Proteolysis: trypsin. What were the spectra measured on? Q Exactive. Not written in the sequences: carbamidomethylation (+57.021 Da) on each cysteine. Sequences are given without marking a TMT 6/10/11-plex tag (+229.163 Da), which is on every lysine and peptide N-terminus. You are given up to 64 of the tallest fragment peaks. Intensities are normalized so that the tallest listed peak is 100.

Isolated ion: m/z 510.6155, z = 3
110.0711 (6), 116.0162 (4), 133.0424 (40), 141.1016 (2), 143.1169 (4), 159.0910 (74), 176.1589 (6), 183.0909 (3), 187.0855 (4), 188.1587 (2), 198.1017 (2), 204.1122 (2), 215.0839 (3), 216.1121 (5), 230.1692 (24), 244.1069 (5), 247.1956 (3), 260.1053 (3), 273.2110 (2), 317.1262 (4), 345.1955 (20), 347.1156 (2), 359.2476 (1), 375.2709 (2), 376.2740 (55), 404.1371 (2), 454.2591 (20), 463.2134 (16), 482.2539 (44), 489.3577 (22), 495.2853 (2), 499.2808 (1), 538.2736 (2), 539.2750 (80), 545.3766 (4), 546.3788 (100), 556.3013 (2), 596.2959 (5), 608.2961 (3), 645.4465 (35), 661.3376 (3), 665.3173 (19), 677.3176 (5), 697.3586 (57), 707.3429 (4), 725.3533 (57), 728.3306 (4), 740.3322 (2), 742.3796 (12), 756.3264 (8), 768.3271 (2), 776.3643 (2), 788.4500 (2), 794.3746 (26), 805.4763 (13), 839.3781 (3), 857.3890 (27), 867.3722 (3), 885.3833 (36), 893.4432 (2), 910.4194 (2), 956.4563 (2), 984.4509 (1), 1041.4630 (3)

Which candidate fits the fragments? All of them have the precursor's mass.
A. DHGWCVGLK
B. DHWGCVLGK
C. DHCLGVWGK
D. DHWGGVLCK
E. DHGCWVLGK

The answer is A. Matches (b and y ions) = 12 for A, 9 for B, 3 for C, 5 for D and 8 for E.

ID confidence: very strong
Peaks accounted for: 110.0711 -> immonium H, 133.0424 -> immonium C(cam), 159.0910 -> immonium W, 216.1121 -> int GW-28, 230.1692 -> tag ion, 244.1069 -> int GW, 260.1053 -> int CV, 317.1262 -> int CVG, 345.1955 -> b1, 347.1156 -> int WC, 359.2476 -> y1-17, 376.2740 -> y1, 404.1371 -> int GWC, 454.2591 -> a2, 482.2539 -> b2, 489.3577 -> y2, 539.2750 -> b3, 546.3788 -> y3, 645.4465 -> y4, 697.3586 -> a4, 707.3429 -> b4-18, 725.3533 -> b4, 788.4500 -> y5-17, 805.4763 -> y5, 857.3890 -> a5, 867.3722 -> b5-18, 885.3833 -> b5, 956.4563 -> a6, 984.4509 -> b6, 1041.4630 -> b7